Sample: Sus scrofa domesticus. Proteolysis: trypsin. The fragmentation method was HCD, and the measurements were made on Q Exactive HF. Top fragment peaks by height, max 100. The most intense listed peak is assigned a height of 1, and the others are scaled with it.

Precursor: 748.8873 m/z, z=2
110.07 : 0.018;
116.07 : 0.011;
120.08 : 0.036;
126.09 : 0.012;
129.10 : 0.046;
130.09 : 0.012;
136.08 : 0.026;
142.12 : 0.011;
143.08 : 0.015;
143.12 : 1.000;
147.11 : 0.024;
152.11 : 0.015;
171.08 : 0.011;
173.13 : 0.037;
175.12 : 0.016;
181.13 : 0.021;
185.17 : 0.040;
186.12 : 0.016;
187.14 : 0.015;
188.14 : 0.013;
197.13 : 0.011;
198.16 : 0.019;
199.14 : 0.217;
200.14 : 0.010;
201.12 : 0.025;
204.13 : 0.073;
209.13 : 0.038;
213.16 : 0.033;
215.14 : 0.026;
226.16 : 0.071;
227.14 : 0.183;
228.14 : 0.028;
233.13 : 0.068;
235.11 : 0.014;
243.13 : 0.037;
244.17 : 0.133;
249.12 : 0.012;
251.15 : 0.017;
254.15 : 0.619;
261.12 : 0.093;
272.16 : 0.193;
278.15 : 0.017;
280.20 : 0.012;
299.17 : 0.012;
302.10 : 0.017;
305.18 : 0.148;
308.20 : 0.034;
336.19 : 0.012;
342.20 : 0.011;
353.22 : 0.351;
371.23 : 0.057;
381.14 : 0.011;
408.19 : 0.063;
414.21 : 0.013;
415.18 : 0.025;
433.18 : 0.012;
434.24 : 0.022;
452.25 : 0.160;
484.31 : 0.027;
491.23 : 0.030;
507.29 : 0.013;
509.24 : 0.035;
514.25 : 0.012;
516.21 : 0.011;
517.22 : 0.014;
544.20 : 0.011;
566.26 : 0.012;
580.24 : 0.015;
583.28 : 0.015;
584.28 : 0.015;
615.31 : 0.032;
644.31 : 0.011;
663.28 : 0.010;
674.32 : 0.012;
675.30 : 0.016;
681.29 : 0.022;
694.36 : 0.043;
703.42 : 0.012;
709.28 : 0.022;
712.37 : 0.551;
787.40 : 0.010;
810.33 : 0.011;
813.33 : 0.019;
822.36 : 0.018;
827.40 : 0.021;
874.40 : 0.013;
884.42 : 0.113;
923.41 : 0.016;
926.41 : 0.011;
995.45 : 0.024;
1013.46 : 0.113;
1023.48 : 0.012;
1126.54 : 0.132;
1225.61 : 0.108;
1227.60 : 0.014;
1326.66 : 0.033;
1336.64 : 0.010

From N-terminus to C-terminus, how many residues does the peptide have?
It has 13 residues.

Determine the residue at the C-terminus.
Lysine [K].

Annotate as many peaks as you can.
| m/z | ion |
|---|---|
| 147.11 | y1 +K |
| 204.13 | y2 +G |
| 305.18 | y3 +T |
| 452.25 | y4 +F |
| 615.31 | y5 +Y |
| 712.37 | y6 +P |
| 827.40 | y7 +D |
| 884.42 | y8 +G |
| 1013.46 | y9 +E |
| 1126.54 | y10 +L |
| 1225.61 | y11 +V |
| 1326.66 | y12 +T |
| 272.16 | b2 +[Carbamidomethyl]-LT |
| 371.23 | b3 +V |
| 484.31 | b4 +L |
| 129.10 | y1-H2O |
| 130.09 | y1-NH3 |
| 186.12 | y2-H2O |
| 434.24 | y4-H2O |
| 694.36 | y6-H2O |
| 995.45 | y9-H2O |
| 254.15 | b2-H2O |
| 353.22 | b3-H2O |
| 143.12 | a1 |
| 244.17 | a2 |
| 173.13 | int(TV-CO) |
| 185.17 | int(VL-CO) |
| 201.12 | int(TV) |
| 213.16 | int(VL) |
| 215.14 | int(LE-CO) |
| 233.13 | int(PY-CO) |
| 243.13 | int(LE) |
| 249.12 | int(FT) |
| 261.12 | int(PY) |
| 302.10 | int(EGD) |
| 342.20 | int(VLE) |
| 408.19 | int(PYF) |
| 415.18 | int(LEGD) |
| 433.18 | int(GDPY) |
| 509.24 | int(PYFT) |
| 566.26 | int(PYFTG) |
| 120.08 | immonium F |
| 136.08 | immonium Y |

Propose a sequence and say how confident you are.
1. [Carbamidomethyl]-LTVLEGDPYFTGK	90%

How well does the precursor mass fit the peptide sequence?
The theoretical value, m/z 748.8852, yields a relative error of +2.8 ppm.